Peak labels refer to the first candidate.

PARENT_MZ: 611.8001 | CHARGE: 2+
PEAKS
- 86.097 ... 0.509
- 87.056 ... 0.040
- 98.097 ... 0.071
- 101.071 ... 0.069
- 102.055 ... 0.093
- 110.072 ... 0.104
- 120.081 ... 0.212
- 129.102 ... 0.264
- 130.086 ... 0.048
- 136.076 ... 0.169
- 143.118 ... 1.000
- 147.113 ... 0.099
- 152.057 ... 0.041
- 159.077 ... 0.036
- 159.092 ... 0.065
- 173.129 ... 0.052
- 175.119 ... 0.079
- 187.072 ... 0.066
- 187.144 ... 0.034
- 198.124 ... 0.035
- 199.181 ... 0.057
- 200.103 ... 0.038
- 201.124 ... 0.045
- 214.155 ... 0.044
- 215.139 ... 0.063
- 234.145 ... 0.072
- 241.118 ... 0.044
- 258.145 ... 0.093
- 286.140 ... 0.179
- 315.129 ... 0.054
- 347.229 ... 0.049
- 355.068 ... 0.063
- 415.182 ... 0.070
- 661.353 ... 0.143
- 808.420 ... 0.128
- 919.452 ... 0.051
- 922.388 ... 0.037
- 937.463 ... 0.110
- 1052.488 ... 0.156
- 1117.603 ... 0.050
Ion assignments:
y1 +K: 147.113
y2 +S: 234.145
y3 +L: 347.229
y6 +GEQ: 661.353
y7 +F: 808.420
y8 +E: 937.463
y9 +D: 1052.488
b2 +[Carbamidomethyl]-LD: 286.140
b3 +E: 415.182
y1-H2O: 129.102
y1-NH3: 130.086
y8-H2O: 919.452
a1: 143.118
a2: 258.145
internal-GE-CO: 159.077
internal-LS-CO: 173.129
internal-GE: 187.072
internal-LS: 201.124
internal-GEQ: 315.129
imm. L/I: 86.097
imm. Q: 101.071
imm. E: 102.055
imm. F: 120.081
Top hit: [Carbamidomethyl]-LDEFGEQLSK
Estimated confidence: 85%
Stretches of unproven order: G5-Q7

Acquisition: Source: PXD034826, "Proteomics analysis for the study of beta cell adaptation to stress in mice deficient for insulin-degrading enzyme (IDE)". Taxon: Mus musculus. Islets (~100 per mouse) lysed in RIPA, ethanol-precipitated, reduced/alkylated (TCEP/CAA), trypsin digested; nanoLC on 50 cm C18 column, 180 min gradient, Q Exactive Plus, top-10 data-dependent HCD, triplicate injections. Experimental condition: strain: NOD; material: pancreatic islets. The proteins underwent trypsin digestion. Multiply charged fragments may be listed at their singly charged m/z, since the data were charge-deconvoluted.